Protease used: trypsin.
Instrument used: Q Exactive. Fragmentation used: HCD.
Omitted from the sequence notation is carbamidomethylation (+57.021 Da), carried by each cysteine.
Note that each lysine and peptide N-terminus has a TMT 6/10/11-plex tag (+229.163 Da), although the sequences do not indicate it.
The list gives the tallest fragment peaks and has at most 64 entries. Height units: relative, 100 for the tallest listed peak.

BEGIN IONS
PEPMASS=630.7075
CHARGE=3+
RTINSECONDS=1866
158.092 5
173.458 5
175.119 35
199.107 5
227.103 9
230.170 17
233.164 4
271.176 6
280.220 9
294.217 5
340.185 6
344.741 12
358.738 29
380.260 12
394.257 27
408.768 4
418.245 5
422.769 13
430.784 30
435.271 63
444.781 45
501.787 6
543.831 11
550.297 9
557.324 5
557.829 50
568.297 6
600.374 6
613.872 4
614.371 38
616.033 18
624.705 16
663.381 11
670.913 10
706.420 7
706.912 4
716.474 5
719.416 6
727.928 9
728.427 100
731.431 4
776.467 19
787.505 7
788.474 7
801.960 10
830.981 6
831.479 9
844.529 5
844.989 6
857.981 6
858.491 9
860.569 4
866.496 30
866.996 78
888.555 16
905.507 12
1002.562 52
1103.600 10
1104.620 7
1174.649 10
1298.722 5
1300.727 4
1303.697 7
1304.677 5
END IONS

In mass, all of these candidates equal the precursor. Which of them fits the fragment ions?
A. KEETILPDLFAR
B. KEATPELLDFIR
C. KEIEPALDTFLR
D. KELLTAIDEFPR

Final answer: B, KEATPELLDFIR. For the b and y ions, the match counts are 8 for A, 23 for B, 11 for C and 7 for D.

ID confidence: almost certain
Fragment assignments:
ion	m/z
y1-NH3	158.092
y1	175.119
internal-TP	199.107
internal-PE	227.103
tag ion	230.170
y2-NH3	271.176
b1++	294.217
internal-PEL	340.185
b2++	358.738
b3++	394.257
y3-NH3	418.245
y3	435.271
b4++	444.781
y8++	501.787
y4	550.297
b6++	557.829
internal-PELLD	568.297
b7++	614.371
precursor-H2O+++	624.705
y5	663.381
b8++	670.913
b2	716.474
b9-H2O++	719.416
b9++	728.427
y6	776.467
b3	787.505
b10++	801.960
b4	888.555
y7	905.507
y8	1002.562
y9	1103.600
y10	1174.649
y11	1303.697